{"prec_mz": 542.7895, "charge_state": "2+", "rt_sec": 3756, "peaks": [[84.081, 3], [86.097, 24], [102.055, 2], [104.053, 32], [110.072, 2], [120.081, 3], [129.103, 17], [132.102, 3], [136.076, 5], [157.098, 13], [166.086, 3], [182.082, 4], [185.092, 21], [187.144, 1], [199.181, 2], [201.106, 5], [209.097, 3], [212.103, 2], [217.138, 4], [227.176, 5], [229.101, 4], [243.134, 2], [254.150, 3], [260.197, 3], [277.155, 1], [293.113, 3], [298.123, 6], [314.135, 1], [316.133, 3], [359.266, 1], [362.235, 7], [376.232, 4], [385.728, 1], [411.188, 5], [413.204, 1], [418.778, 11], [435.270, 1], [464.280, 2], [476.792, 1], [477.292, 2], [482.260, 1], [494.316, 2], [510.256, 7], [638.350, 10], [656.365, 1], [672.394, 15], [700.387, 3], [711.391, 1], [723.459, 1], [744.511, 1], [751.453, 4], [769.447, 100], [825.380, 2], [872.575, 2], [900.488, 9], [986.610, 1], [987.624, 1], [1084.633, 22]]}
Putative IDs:
1. SPMPPSEVKL 0.99
Modifications: none; Matched intensity: 67%; Order not fixed by the main ion series: S1-P2, P5-E7
Fragment matches:
| m/z | ion |
|---|---|
| 769.447 | y7 |
| 104.053 | Imm-M |
| 86.097 | Imm-L/I |
| 185.092 | b2 |
| 672.394 | y6 |
| 157.098 | a2 |
| 638.350 | int PPSEVK |
| 900.488 | y8 |
| 510.256 | int PPSEV |
| 298.123 | b3-H2O |
| 411.188 | int PPSE |
| 201.106 | int PM-CO |
| 229.101 | int PM |
| 260.197 | y2 |
| 132.102 | y1 |
| 316.133 | b3 |
| 84.081 | Imm-K-NH3 |
| 102.055 | Imm-E |
| 825.380 | b8 |
| 413.204 | int PSEV |
| 359.266 | y3 |
| 314.135 | int PSE |

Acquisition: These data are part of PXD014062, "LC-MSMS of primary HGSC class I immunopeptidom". Sample: Homo sapiens. The sample: material: ovarian tumor tissue; clinical group: high-grade serous ovarian carcinoma; extract: MHC class I immunoprecipitated peptides (W6/32). A protease was not used on the sample before the peptides were measured. Instrument = Q Exactive HF.